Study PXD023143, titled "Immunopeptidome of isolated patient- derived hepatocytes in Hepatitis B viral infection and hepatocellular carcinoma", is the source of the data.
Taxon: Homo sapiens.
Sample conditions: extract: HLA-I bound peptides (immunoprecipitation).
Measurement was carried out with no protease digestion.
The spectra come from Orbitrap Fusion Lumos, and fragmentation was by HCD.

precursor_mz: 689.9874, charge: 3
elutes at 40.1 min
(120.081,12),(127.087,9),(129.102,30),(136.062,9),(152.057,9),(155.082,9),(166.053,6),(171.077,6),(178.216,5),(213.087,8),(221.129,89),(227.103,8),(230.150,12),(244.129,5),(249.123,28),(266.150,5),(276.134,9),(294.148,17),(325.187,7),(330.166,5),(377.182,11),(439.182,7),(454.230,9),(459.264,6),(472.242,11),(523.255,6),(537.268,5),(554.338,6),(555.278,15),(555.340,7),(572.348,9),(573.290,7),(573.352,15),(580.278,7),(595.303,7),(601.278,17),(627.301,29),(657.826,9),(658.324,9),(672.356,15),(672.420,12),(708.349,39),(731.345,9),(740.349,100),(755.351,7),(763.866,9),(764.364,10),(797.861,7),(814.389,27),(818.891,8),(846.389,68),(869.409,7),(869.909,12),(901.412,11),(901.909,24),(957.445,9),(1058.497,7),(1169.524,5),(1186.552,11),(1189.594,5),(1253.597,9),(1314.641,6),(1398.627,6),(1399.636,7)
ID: TFQPDPEPREYGQTQKM(ox)
Confidence: almost certain, 99%
Mods: oxidation on M17; Chemical formula: C89H134N24O31S; Mass error: +1.7 ppm; Share of listed intensity explained: 61%; Backbone bonds with an ion: 8 of 16; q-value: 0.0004; From protein: 2-oxoisovalerate dehydrogenase subunit beta, mitochondrial (BCKDHB, P21953); Precursor neutral mass: 2066.940 Da
Interpreted peaks: immonium F = 120.081, y1 = 166.053, internal-PD = 213.087, a2 = 221.129, internal-PE = 227.103, y2-CH4SO = 230.150, b2 = 249.123, internal-FQ = 276.134, y2 = 294.148, b3 = 377.182, internal-PDPE = 439.182, y4 = 523.255, y10-CH4SO++ = 595.303, y10++ = 627.301, y12-CH4SO++ = 708.349, y12-H2O++ = 731.345, y12++ = 740.349, y13++ = 797.861, y14-CH4SO++ = 814.389, y14++ = 846.389, y15-H2O++ = 901.412, y15-NH3++ = 901.909, y10-CH4SO = 1189.594, y10 = 1253.597, b12-H2O = 1399.636